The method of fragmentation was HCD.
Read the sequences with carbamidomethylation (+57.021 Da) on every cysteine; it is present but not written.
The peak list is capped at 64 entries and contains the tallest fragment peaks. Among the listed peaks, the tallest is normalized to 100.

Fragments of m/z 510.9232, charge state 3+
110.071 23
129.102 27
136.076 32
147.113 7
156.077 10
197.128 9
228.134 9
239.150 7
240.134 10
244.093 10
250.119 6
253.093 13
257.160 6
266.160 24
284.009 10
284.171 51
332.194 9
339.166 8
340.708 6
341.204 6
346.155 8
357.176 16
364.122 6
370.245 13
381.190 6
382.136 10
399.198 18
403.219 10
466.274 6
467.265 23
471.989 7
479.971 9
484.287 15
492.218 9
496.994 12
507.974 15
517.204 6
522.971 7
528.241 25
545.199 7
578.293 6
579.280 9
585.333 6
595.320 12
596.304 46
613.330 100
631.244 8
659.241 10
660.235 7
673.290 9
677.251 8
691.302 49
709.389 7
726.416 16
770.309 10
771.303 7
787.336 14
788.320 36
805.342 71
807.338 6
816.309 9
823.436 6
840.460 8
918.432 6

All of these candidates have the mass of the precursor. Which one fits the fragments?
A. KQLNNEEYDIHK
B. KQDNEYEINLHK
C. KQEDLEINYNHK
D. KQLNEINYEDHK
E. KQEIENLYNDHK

D = KQLNEINYEDHK.

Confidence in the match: very high
Explained peaks: [(110.071, "H immonium"), (129.102, "y1-H2O"), (136.076, "Y immonium"), (147.113, "y1"), (228.134, "LN internal"), (239.150, "b2-H2O"), (240.134, "b2-NH3"), (244.093, "NE internal"), (253.093, "DH internal"), (257.160, "b2"), (266.160, "y2-H2O"), (284.171, "y2"), (339.166, "LNE-H2O internal"), (346.155, "y5++"), (357.176, "LNE internal"), (364.122, "EDH-H2O internal"), (370.245, "b3"), (381.190, "y3-H2O"), (382.136, "EDH internal"), (399.198, "y3"), (466.274, "b4-H2O"), (467.265, "b4-NH3"), (484.287, "b4"), (528.241, "y4"), (545.199, "YEDH internal"), (585.333, "a5"), (595.320, "b5-H2O"), (596.304, "b5-NH3"), (613.330, "b5"), (673.290, "y5-H2O"), (691.302, "y5"), (709.389, "b6-NH3"), (726.416, "b6"), (787.336, "y6-H2O"), (788.320, "y6-NH3"), (805.342, "y6"), (823.436, "b7-NH3"), (840.460, "b7"), (918.432, "y7")]